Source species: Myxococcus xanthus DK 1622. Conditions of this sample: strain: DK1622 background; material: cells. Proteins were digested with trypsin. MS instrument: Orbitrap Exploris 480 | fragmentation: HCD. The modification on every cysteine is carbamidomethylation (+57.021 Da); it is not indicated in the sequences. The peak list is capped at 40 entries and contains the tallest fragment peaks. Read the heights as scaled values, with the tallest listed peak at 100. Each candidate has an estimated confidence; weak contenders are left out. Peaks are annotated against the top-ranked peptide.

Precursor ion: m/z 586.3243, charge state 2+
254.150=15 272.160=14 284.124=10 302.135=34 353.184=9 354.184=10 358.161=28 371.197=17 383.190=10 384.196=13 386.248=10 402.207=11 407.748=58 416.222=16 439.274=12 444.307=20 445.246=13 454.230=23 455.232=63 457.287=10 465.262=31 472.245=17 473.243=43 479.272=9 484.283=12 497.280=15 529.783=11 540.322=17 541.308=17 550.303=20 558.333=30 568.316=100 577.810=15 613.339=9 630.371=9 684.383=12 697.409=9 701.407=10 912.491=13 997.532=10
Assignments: y3 +IRR at 444.307 | y5 +AD at 630.371 | y6 +A at 701.407 | y7²⁺ +L at 407.748 | y8²⁺ +D at 465.262 | y9²⁺ +E at 529.783 | b3 +LED at 358.161 | b9 at 997.532 | y5-NH3 at 613.339 | y6-NH3 at 684.383 | y8-NH3 at 912.491 | prec-NH3²⁺ at 577.810
Best hit: LEDLAADIRR
Conf.: 99%
Formula: C49H86N16O17
Mass error: -1.4 ppm
Share of listed intensity explained: 28%
Bonds covered: 7 of 9
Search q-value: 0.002
Protein's organism: Myxococcus xanthus
Precursor neutral mass: 1170.634 Da
Residues the ladder does not order: A6-D7, I8-R9